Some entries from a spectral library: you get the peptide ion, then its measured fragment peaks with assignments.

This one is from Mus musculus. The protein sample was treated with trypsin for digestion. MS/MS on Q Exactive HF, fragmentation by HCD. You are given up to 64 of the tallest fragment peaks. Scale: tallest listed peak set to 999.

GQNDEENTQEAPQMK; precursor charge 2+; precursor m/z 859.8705
129.07 / 65 | 129.10 / 26 (y1-H2O) |
130.09 / 40 (y1-NH3) | 141.07 / 19 |
147.11 / 78 (y1) | 152.03 / 20 |
169.06 / 125 (b2-NH3) | 186.09 / 360 (b2) |
213.26 / 26 | 213.29 / 60 |
226.12 / 129 (int PQ) | 230.08 / 79 (int ND) |
278.15 / 136 (y2) | 283.10 / 60 (b3-NH3) |
300.13 / 19 (b3) | 301.93 / 19 |
342.09 / 21 | 357.16 / 55 (int PQM) |
359.12 / 55 (int NDE) | 372.22 / 19 |
381.11 / 21 | 389.19 / 29 (y3-NH3) |
398.13 / 65 (b4-NH3) | 406.21 / 19 (y3) |
415.16 / 53 (b4) | 481.17 / 19 |
488.16 / 22 (int NDEE) | 492.14 / 45 |
503.27 / 999 (y4) | 509.17 / 71 |
510.15 / 20 | 527.18 / 28 (b5-NH3) |
556.29 / 20 | 574.30 / 352 (y5) |
638.21 / 22 | 655.24 / 20 (b6-H2O) |
656.22 / 25 (b6-NH3) | 685.34 / 19 (y6-H2O) |
703.35 / 152 (y6) | 770.28 / 20 |
814.38 / 72 (y7-NH3) | 831.40 / 129 (y7) |
842.35 / 19 | 850.91 / 52 |
851.37 / 40 | 871.31 / 26 (b8-NH3) |
888.34 / 26 (b8) | 932.46 / 170 (y8) |
1028.47 / 21 (y9-H2O) | 1029.46 / 50 (y9-NH3) |
1046.49 / 239 (y9) | 1128.41 / 23 (b10-NH3) |
1157.53 / 20 (y10-H2O) | 1158.53 / 45 |
1159.51 / 24 | 1164.40 / 18 |
1175.54 / 204 (y10) | 1181.45 / 20 |
1182.45 / 23 | 1199.45 / 28 (b11-NH3) |
1304.57 / 76 (y11) | 1419.61 / 67 (y12) |
1516.63 / 24 (y13-NH3) | 1533.64 / 92 (y13)
Confidence: firm

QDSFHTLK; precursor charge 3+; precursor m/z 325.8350
101.11 / 23 (K immonium) | 102.06 / 57 |
110.07 / 190 (H immonium) | 120.08 / 511 (F immonium) |
129.10 / 522 (y1-H2O) | 130.09 / 327 (y1-NH3) |
136.08 / 58 | 147.11 / 448 (y1) |
147.13 / 22 | 157.13 / 54 |
181.06 / 50 | 181.93 / 21 |
187.14 / 23 | 201.12 / 49 |
207.11 / 28 | 211.12 / 72 |
213.66 / 27 | 219.15 / 94 |
226.12 / 30 | 226.16 / 26 |
228.15 / 49 | 231.11 / 79 |
239.12 / 22 | 240.14 / 51 |
244.14 / 26 | 244.17 / 173 |
249.66 / 32 (y4 2+) | 258.15 / 84 |
259.91 / 70 | 261.16 / 74 |
263.20 / 120 | 276.16 / 62 |
313.24 / 26 | 316.18 / 78 |
341.23 / 62 | 344.00 / 72 |
359.19 / 70 | 361.24 / 53 (y3) |
364.23 / 59 | 366.71 / 31 (y6 2+) |
374.24 / 27 | 390.74 / 72 |
396.23 / 59 | 399.74 / 982 |
399.80 / 27 | 402.24 / 74 |
403.24 / 105 | 412.30 / 87 |
422.74 / 67 | 423.19 / 65 |
431.74 / 999 | 440.30 / 158 |
454.31 / 21 | 498.30 / 31 (y4) |
502.31 / 47 | 523.34 / 75 |
587.34 / 83 | 624.39 / 29 |
635.35 / 29 | 652.38 / 176 |
670.39 / 57 | 688.39 / 46 |
716.37 / 90 | 734.39 / 24
Confidence: good

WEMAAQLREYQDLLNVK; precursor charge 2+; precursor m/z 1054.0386
101.07 / 133 (Q immonium) | 110.07 / 173 |
117.11 / 318 | 117.17 / 420 |
117.22 / 244 | 120.08 / 171 |
129.10 / 472 (y1-H2O) | 130.07 / 124 |
130.09 / 306 (y1-NH3) | 136.08 / 276 (Y immonium) |
147.11 / 816 (y1) | 159.09 / 430 (W immonium) |
186.12 / 177 (int NV-CO) | 214.12 / 77 (int NV) |
228.13 / 171 (int LN) | 246.18 / 539 (y2) |
263.62 / 135 | 288.13 / 154 (a2) |
301.93 / 113 | 316.13 / 596 (b2) |
341.22 / 168 (int LLN) | 343.20 / 426 (y3-NH3) |
360.22 / 972 (y3) | 447.17 / 182 (b3) |
473.31 / 463 (y4) | 518.21 / 189 (b4) |
586.39 / 902 (y5) | 701.42 / 147 (y6) |
752.84 / 196 (b12-NH3 2+) | 761.34 / 985 (b12 2+) |
803.89 / 345 | 809.37 / 130 (b13-NH3 2+) |
817.89 / 419 (b13 2+) | 874.93 / 207 |
896.47 / 407 (y15 2+) | 923.44 / 161 |
931.45 / 257 (b15 2+) | 960.49 / 135 |
961.50 / 188 | 967.48 / 148 |
972.48 / 125 (b16-NH3 2+) | 980.98 / 394 (b16 2+) |
986.49 / 179 (b8) | 1004.49 / 79 |
1032.50 / 189 | 1036.52 / 195 |
1045.04 / 182 (parent-H2O 2+) | 1045.52 / 668 (parent-NH3 2+) |
1048.19 / 73 | 1075.52 / 142 |
1121.58 / 75 (y9) | 1206.55 / 166 |
1278.61 / 271 | 1378.67 / 79 (a11) |
1379.69 / 76 | 1406.66 / 258 (b11) |
1521.68 / 999 (b12) | 1572.81 / 75 |
1634.76 / 458 (b13) | 1719.85 / 201 (a14) |
1747.86 / 572 (b14) | 1861.92 / 228 |
1862.86 / 258 | 1863.89 / 156
Confidence: firm

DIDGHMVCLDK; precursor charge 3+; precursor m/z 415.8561
102.06 / 58 | 110.07 / 233 (H immonium) |
120.08 / 604 | 129.10 / 494 (y1-H2O) |
130.09 / 406 (y1-NH3) | 136.08 / 73 |
141.10 / 93 | 144.08 / 39 |
147.11 / 475 (y1) | 156.10 / 93 |
157.13 / 89 | 162.09 / 100 |
183.11 / 60 | 183.15 / 134 |
185.13 / 65 | 187.14 / 38 |
195.09 / 45 | 199.18 / 55 |
201.12 / 999 (a2) | 207.11 / 853 |
211.14 / 43 | 226.12 / 74 |
229.12 / 49 (b2) | 235.11 / 65 |
244.13 / 35 (y2-H2O) | 262.14 / 336 (y2) |
282.12 / 71 | 310.11 / 157 (int DGH) |
334.12 / 35 (int MVC) | 358.72 / 63 |
372.72 / 44 | 375.22 / 38 (y3) |
393.73 / 38 | 401.23 / 42 |
402.24 / 708 | 407.24 / 73 |
413.16 / 36 | 423.20 / 97 (y7 2+) |
425.74 / 128 | 432.72 / 62 |
441.15 / 73 (int DGHM) | 451.72 / 61 (y8 2+) |
461.24 / 40 | 478.23 / 68 (y4) |
482.29 / 44 | 497.25 / 43 |
500.23 / 39 (y9-H2O 2+) | 506.25 / 491 |
509.23 / 216 (y9 2+) | 540.22 / 63 |
574.34 / 70 | 577.30 / 97 (y5) |
579.79 / 60 | 603.39 / 40 |
621.32 / 37 | 643.23 / 69 |
708.34 / 128 (y6) | 716.45 / 88 |
722.37 / 71 | 750.36 / 133 |
850.48 / 128 | 865.39 / 199 |
871.35 / 36 (b8) | 883.41 / 58
Confidence: good